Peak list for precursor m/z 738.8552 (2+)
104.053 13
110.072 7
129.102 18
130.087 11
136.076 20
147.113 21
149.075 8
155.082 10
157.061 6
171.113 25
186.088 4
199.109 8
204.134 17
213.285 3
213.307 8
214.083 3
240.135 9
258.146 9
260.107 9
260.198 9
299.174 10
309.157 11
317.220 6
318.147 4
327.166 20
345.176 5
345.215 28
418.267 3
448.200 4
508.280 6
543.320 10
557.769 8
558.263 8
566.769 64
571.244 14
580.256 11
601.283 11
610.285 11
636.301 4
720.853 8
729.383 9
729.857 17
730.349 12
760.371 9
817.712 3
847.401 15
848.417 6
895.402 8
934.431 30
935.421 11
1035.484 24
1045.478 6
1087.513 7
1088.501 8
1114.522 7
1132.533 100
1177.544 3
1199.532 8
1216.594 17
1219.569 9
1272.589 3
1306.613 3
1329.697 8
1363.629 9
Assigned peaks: 147.113 y1; 345.215 y3; 543.320 y5; 760.371 y7; 847.401 y8; 934.431 y9; 1035.484 y10; 1132.533 y11; 566.769 y11^2+; 1219.569 y12; 610.285 y12^2+; 1306.613 y13; 1363.629 y14; 171.113 b2; 258.146 b3; 345.176 b4; 129.102 y1-H2O; 130.087 y1-NH3; 1114.522 y11-H2O; 557.769 y11-H2O^2+; 558.263 y11-NH3^2+; 601.283 y12-H2O^2+; 240.135 b3-H2O; 327.166 b4-H2O; 729.857 parent-H2O^2+; 730.349 parent-NH3^2+; 199.109 internal PT
Best match: LGSSPTSSCNPTPTK
Conf.: very strong
Theoretical neutral mass: 1475.6926 Da
Backbone bonds with an ion: 11 of 14
Observed mass: 1475.696 Da
Residues whose order the peaks leave open: C9-N10, P11-T12, P13-T14

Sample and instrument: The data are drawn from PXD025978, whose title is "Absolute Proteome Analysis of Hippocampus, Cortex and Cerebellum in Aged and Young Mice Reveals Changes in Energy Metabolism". In terms of species, the sample is from Mus musculus. Conditions of this sample: strain: C57BL/10J; extract: SDS lysate, MED FASP LysC and trypsin digest. Digestion protease: trypsin. Spectra from Q Exactive HF, fragmentation method HCD.